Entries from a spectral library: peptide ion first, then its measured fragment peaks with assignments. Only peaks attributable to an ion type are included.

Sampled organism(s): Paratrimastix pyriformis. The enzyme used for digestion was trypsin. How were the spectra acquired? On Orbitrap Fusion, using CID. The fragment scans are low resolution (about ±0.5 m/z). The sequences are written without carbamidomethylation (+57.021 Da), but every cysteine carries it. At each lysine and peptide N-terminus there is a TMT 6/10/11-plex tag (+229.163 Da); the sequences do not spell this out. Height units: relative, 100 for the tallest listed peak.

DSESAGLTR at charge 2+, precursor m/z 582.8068
175.16 [13%] y1
372.05 [19%] y3-NH3
500.20 [5%] y5-NH3
517.21 [13%] y5
543.25 [6%] b3-H2O
561.14 [100%] b3
573.85 [92%] precursor-H2O(2+)
604.20 [28%] y6
648.15 [11%] b4
719.23 [16%] b5
733.16 [7%] y7
776.25 [37%] b6
820.42 [46%] y8
889.29 [26%] b7
972.45 [5%] b8-H2O
990.36 [32%] b8
Confidence: 99%

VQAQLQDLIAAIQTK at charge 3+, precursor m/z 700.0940
376.25 [47%] y1
377.21 [3%] y1+i
459.27 [3%] y2-H2O
477.34 [40%] y2
478.35 [5%] y2+i
506.90 [9%] b7(2+)
563.36 [23%] b8(2+)
587.31 [18%] y3-H2O
588.27 [6%] y3-H2O+i
605.31 [39%] y3
606.41 [5%] y3+i
619.89 [45%] b9(2+)
655.51 [100%] b10(2+)
690.97 [58%] b11(2+)
718.45 [18%] y4
747.51 [80%] b12(2+)
769.56 [2%] b5
853.05 [5%] b14-H2O(2+)
860.59 [8%] y6
862.02 [96%] b14(2+)
1012.52 [3%] b7
1238.88 [4%] b9
Confidence: 99%

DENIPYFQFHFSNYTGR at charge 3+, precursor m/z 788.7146
399.93 [7%] b5(2+)
491.44 [19%] y8(2+)
496.23 [7%] y4
564.93 [13%] y9(2+)
588.27 [23%] b3
589.18 [11%] b3+i
610.32 [7%] y5
619.76 [10%] y10-H2O(2+)
683.41 [9%] b4-H2O or b9-H2O(2+)
692.62 [16%] b9(2+)
697.26 [58%] y6
698.26 [17%] y6+i
701.40 [100%] b4
761.29 [27%] b10(2+)
832.57 [19%] y13(2+)
834.70 [34%] b11(2+)
844.42 [75%] y7
845.50 [32%] y7+i
878.17 [17%] b12(2+)
935.37 [11%] b13(2+)
961.49 [38%] b6
962.51 [12%] b6+i
981.45 [49%] y8
982.37 [24%] y8+i
1016.88 [11%] b14(2+)
1108.60 [16%] b7
1109.56 [10%] b7+i
1128.53 [20%] y9
1236.71 [11%] b8
1383.77 [19%] b9
1384.77 [16%] b9+i
Confidence: 99%

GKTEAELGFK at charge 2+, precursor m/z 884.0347
376.37 [41%] y1
377.27 [5%] y1+i
523.49 [24%] y2
580.29 [65%] y3
581.28 [6%] y3+i
616.43 [11%] a2
644.38 [27%] b2
693.32 [83%] y4
694.32 [8%] y4+i
717.41 [6%] a3
745.38 [12%] b3
804.66 [16%] y5-H2O
822.36 [22%] y5
846.63 [10%] a4
893.52 [44%] y6
945.52 [25%] b5
1004.56 [6%] y7-H2O
1022.54 [18%] y7
1046.59 [16%] a6
1074.72 [100%] b6
1123.67 [28%] y8
1159.72 [6%] a7
1187.81 [59%] b7
1244.79 [28%] b8
1363.90 [15%] a9
1391.85 [48%] b9
1392.85 [11%] b9+i
Confidence: 99%